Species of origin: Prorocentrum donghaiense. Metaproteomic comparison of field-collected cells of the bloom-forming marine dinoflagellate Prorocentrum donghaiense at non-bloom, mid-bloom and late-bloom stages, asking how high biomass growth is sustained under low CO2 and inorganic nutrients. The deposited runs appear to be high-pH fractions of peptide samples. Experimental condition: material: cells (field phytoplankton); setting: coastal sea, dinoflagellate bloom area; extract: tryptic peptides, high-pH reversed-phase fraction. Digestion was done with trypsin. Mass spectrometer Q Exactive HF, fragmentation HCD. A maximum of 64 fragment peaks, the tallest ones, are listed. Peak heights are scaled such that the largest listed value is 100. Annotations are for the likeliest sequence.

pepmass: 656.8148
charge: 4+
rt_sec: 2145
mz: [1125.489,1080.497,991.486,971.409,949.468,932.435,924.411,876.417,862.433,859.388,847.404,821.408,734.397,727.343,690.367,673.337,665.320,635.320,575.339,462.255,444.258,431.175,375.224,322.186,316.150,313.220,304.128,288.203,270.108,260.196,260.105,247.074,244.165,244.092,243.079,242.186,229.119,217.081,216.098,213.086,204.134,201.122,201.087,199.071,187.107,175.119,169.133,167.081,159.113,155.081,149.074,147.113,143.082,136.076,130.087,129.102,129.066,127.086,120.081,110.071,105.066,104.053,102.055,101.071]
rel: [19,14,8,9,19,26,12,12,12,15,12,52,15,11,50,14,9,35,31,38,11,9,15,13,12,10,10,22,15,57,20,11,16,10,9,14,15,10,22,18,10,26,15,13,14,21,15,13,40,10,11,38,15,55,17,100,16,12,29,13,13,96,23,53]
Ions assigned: 147.113 (y1) | 260.196 (y2) | 375.224 (y3) | 462.255 (y4) | 575.339 (y5) | 690.367 (y6) | 821.408 (y7) | 949.468 (y8) | 1080.497 (y9) | 242.186 (b2) | 313.220 (b3) | 673.337 (b6) | 665.320 (b13^2+) | 129.102 (y1-H2O) | 130.087 (y1-NH3) | 932.435 (y8-NH3) | 727.343 (b7-NH3) | 316.150 (internal DIS) | 431.175 (internal DISD) | 101.071 (imm. Q) | 102.055 (imm. E) | 104.053 (imm. M)
Candidate: KIAMNDADKAAAESQMQMDISDLK, probability 0.99
Formula: C107H182N30O40S3
Calculated monoisotopic mass: 2623.2292 Da
Mass error: +0.4 ppm
Bond coverage: 13 of 23
Protein match: Uncharacterized protein (PCOR1329_LOCUS36823, A0ABN9T960)
Order not fixed by the main ion series: K1-I2, M4-D6, A7-E13, S14-Q15